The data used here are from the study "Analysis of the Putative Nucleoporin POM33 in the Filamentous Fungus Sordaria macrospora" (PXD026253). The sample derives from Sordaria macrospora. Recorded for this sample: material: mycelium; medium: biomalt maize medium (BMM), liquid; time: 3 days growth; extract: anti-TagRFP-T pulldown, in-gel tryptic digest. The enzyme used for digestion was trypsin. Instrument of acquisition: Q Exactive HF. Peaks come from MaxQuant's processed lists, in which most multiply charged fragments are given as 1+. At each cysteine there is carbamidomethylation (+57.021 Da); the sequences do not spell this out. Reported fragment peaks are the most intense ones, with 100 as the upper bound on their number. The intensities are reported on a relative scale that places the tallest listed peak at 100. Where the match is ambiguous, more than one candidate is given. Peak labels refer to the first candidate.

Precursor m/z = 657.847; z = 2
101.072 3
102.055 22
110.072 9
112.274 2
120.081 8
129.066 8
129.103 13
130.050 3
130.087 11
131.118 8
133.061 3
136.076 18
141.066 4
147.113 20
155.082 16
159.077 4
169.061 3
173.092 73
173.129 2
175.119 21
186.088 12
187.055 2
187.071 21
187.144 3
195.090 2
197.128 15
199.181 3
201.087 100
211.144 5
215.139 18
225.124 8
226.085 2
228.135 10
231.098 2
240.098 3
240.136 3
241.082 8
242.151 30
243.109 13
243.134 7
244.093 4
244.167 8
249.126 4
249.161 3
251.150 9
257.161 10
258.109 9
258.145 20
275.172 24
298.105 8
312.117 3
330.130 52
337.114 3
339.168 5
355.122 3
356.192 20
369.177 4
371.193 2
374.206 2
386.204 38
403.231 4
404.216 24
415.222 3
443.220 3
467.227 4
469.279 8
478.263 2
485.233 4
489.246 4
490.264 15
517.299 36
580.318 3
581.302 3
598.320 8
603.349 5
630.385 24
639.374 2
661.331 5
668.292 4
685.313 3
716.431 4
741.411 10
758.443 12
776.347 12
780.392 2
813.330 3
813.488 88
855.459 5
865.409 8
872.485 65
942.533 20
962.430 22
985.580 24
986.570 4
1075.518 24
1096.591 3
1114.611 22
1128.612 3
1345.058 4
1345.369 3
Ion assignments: 101.072 (Imm-Q) | 102.055 (Imm-E) | 129.103 (y1-H2O) | 130.087 (y1-NH3) | 147.113 (y1) | 173.092 (a2) | 201.087 (b2) | 215.139 (internal EI-CO) | 225.124 (internal EI-H2O) | 228.135 (internal IN) | 240.098 (internal EQ-H2O) | 242.151 (internal QL) | 243.109 (internal NQ) | 243.134 (internal EI) | 257.161 (y2-H2O) | 258.109 (internal EQ) | 258.145 (y2-NH3) | 275.172 (y2) | 312.117 (b3-H2O) | 330.130 (b3) | 356.192 (internal INQ) | 371.193 (internal LEQ) | 386.204 (y3-H2O) | 404.216 (y3) | 469.279 (internal INQL) | 485.233 (internal EINQ) | 517.299 (y4) | 630.385 (y5) | 668.292 (b6-NH3) | 685.313 (b6) | 741.411 (y6-NH3) | 758.443 (y6) | 780.392 (b7-H2O) | 855.459 (y7-NH3) | 872.485 (y7) | 1114.611 (y9)
Possible identities:
  AEEINQLLEQK [99%]
PTMs: none | Explained intensity: 58% | Cleavages seen: 9 of 10 | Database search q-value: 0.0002 | Protein: NADPH--cytochrome P450 reductase (cprA, A0A8S9A135) | Residues: 628-638 | Precursor neutral mass: 1313.679 Da